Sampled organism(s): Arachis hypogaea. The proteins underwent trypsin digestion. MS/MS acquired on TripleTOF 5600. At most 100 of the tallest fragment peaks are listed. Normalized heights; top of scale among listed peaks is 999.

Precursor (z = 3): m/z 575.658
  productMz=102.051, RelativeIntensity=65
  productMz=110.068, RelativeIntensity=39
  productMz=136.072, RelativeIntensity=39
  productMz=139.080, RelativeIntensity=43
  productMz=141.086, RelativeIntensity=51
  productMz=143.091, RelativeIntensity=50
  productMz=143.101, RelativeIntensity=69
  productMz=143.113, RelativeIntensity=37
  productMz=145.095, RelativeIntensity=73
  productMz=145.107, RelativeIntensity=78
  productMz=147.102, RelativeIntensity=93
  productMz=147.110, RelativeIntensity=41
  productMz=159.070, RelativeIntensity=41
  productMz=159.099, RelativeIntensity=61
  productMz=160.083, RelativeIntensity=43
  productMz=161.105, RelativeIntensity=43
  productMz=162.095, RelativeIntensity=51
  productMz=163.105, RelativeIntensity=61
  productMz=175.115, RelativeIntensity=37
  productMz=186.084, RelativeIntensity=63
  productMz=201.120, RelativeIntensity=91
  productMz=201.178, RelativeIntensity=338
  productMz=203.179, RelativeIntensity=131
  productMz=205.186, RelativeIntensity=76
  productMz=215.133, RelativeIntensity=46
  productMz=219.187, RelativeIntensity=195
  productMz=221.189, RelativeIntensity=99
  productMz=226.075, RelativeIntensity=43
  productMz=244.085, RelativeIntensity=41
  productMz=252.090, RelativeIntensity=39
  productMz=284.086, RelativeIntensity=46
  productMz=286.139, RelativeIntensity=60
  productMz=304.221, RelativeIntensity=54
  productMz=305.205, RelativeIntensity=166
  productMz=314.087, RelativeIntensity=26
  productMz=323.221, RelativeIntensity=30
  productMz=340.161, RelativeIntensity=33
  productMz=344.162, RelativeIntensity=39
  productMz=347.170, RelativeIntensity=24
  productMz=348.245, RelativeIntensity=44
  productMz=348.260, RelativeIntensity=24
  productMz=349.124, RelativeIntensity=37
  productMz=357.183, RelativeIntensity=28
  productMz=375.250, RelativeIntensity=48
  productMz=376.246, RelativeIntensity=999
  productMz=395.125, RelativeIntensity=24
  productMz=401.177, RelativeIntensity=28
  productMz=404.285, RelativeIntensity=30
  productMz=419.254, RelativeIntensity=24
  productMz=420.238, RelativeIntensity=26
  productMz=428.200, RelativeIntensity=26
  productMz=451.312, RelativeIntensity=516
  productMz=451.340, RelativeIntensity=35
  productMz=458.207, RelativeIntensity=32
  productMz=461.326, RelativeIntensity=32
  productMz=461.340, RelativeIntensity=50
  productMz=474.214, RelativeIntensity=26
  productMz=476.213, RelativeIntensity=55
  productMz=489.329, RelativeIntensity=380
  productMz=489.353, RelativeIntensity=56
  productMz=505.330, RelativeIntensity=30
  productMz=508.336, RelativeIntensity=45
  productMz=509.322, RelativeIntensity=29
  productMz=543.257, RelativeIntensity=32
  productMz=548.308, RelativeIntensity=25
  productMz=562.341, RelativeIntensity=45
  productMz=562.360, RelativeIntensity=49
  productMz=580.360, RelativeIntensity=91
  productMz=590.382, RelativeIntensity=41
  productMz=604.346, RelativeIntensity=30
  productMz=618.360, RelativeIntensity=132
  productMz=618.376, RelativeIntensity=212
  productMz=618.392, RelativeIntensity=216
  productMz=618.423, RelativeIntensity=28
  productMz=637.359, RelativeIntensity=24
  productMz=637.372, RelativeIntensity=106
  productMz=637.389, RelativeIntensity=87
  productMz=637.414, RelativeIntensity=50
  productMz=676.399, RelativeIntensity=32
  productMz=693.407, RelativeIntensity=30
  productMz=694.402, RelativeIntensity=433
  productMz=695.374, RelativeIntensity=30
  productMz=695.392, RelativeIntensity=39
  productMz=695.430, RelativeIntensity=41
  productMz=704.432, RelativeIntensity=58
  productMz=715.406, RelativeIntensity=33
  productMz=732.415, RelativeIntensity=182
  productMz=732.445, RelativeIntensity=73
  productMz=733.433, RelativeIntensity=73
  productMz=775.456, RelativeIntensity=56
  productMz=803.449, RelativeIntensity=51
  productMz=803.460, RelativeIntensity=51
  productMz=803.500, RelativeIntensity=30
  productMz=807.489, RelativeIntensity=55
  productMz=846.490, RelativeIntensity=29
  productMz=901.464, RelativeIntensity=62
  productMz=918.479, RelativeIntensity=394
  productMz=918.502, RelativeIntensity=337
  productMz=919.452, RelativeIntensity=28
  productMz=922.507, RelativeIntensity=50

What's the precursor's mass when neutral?
M = (m/z − 1.00728) × 3 = 1723.952 Da.

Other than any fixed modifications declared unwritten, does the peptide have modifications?
Yes (an iTRAQ 8-plex tag on the N-terminus and an iTRAQ 8-plex tag on K11).

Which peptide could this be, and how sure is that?
  [+304.2054]-ALENADLGGEK[+304.2054] - 99%

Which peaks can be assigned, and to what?
y1 451.31, y2 580.36, y3 637.39, y4 694.40, y5 807.49, y6 922.51, b1 376.25, b2 489.33, b3 618.38, b4 732.42, b5 803.46, b6 918.48, y2-H2O 562.34, y4-H2O 676.40, b4-NH3 715.41, b6-NH3 901.46, a1 348.26, a2 461.34, a3 590.38, a5 775.46, DLG internal 286.14

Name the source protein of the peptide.
3-oxoacyl-[acyl-carrier-protein] synthase I, chloroplastic (Ahy_A03g010415, A0A445DMI3), residues 139 to 149 (other genes whose proteins hold it: 3).